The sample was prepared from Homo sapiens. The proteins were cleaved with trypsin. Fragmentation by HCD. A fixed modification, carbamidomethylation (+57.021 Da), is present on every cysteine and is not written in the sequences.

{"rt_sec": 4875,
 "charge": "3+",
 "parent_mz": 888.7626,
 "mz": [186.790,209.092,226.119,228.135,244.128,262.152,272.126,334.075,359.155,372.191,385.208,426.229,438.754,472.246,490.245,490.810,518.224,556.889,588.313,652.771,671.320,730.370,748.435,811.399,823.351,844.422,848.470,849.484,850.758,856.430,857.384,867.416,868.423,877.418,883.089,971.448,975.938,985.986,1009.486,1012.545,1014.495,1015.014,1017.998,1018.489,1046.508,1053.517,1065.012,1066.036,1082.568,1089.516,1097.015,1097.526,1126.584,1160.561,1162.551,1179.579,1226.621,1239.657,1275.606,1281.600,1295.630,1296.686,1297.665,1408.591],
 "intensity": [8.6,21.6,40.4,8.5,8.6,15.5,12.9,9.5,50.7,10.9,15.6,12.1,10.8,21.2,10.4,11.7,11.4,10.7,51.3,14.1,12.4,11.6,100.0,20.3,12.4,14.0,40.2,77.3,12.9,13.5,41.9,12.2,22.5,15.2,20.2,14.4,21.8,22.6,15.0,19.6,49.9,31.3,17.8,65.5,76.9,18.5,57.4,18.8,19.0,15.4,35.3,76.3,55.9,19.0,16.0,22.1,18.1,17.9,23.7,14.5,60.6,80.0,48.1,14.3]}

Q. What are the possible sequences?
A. DKDLTGPM[Oxidation]NENHGLNYTPLLYSR (99%)

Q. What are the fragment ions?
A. {"262.152": "y2", "748.435": "y6", "849.484": "y7", "1012.545": "y8", "1126.584": "y9", "1239.657": "y10", "1296.686": "y11", "1017.998": "y17^2+", "1046.508": "y18^2+", "1097.015": "y19^2+", "244.128": "b2", "359.155": "b3", "472.246": "b4", "985.986": "y17-64^2+", "1009.486": "y17-17^2+", "1014.495": "y18-64^2+", "226.119": "b2-18", "857.384": "b8-17", "1408.591": "b13-17", "883.089": "prec-17^3+", "228.135": "LN internal", "1097.526": "y19^2+ isotope"}

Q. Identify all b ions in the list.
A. b2, b3 and b4.

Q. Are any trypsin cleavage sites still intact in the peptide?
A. The sequence shows 1: after K2.